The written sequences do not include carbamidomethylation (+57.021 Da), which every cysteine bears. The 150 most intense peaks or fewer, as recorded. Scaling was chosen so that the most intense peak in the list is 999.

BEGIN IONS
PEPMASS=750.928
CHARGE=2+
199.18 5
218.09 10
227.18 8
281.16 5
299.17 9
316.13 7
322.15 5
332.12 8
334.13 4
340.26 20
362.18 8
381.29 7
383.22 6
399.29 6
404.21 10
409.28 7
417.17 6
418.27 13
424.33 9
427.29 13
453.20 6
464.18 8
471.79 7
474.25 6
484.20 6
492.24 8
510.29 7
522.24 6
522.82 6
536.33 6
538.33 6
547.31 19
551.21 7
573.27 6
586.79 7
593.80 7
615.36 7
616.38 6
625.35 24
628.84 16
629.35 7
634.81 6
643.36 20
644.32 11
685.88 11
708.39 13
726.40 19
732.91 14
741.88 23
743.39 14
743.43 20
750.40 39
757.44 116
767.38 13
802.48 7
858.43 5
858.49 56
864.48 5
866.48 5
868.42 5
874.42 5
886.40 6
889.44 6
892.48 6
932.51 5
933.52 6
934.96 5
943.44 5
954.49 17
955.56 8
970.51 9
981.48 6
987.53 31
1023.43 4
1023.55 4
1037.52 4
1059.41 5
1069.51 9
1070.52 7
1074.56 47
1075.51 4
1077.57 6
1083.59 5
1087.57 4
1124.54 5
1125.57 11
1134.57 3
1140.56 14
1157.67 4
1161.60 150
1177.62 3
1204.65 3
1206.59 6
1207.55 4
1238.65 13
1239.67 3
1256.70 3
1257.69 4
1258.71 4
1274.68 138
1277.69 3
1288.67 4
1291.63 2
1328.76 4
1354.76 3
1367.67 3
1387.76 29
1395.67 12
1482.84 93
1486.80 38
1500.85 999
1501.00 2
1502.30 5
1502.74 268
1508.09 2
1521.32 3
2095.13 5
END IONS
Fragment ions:
a_2 199.18
b_2 227.18
b_3 340.26
a_4 399.29
b_4-H2O 409.28
y_3 418.27
b_4 427.29
y_4 547.31
b_6-H2O 625.35
y_11-H2O^2 628.84
b_6 643.36
y_12-NH3^2 685.88
b_7-H2O 726.40
y_6 757.44
y_7 858.49
y_8-NH3 970.51
y_8 987.53
y_9 1074.56
b_10 1083.59
y_10 1161.60
y_11 1274.68
b_12 1354.76
y_12 1387.76
precursor 1500.85
Proposed sequence: LLLSSETPIEGK[+86.0368]K
Estimated probability: 90%
Other possibilities: none in contention
Molecular formula: C67H117N15O23
Theoretical neutral mass: 1499.8447 Da
Intensity explained: 63%
Taxon: Mus musculus

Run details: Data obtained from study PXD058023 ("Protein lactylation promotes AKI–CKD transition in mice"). The sample analysed here came from Mus musculus. Recorded for this sample: material: kidney. Protease for the digest: trypsin. What were the spectra measured on? timsTOF Pro. These are deconvoluted peaks, so an ion of higher charge, the precursor included, can appear at its 1+ m/z.